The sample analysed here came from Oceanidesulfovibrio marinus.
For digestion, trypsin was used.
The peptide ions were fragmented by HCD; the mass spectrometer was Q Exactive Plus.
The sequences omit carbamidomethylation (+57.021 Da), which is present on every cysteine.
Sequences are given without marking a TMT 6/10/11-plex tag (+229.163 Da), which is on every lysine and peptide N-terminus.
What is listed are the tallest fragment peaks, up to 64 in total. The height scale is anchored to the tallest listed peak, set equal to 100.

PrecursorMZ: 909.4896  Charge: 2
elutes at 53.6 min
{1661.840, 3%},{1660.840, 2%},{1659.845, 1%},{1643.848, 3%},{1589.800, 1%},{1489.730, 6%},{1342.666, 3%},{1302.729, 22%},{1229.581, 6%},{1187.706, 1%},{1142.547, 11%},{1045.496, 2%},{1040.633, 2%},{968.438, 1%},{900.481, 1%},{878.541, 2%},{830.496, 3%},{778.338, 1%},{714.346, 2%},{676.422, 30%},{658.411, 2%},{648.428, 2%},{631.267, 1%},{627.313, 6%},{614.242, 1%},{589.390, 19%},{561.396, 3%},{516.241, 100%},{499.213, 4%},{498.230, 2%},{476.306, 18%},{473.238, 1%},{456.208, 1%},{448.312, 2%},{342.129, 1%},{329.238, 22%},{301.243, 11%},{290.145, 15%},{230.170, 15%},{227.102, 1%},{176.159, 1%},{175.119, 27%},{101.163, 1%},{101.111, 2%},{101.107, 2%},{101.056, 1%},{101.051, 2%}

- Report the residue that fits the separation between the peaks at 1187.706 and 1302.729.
  The peaks are 115.023 apart, matching aspartate (D) with residue mass 115.027.

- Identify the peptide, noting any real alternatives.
  1. VFLSPGPIFDPEDR, 0.99

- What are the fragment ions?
  y1+: 175.119
y2+: 290.145
y4+: 516.241
y5+: 631.267
y6+: 778.338
y9+: 1045.496
y10+: 1142.547
y11+: 1229.581
y12+: 1342.666
y13+: 1489.730
b1+: 329.238
b2+: 476.306
b3+: 589.390
b4+: 676.422
b6+: 830.496
b8+: 1040.633
b9+: 1187.706
b10+: 1302.729
b13+: 1643.848
y4-H2O+: 498.230
y4-NH3+: 499.213
y5-NH3+: 614.242
b4-H2O+: 658.411
a1+: 301.243
a2+: 448.312
a3+: 561.396
a4+: 648.428
precursor-H2O++: 900.481
int PE: 227.102
int DPE: 342.129
int PIFD: 473.238
int PGPIFD: 627.313
intact tag: 230.170

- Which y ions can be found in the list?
  y1, y2, y4, y5, y6, y9, y10, y11, y12 and y13.

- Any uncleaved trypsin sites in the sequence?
  None present.

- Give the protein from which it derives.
  Phenylacetate--CoA ligase (DQK91_10110, A0A6P1ZHX6), residues 99 to 112.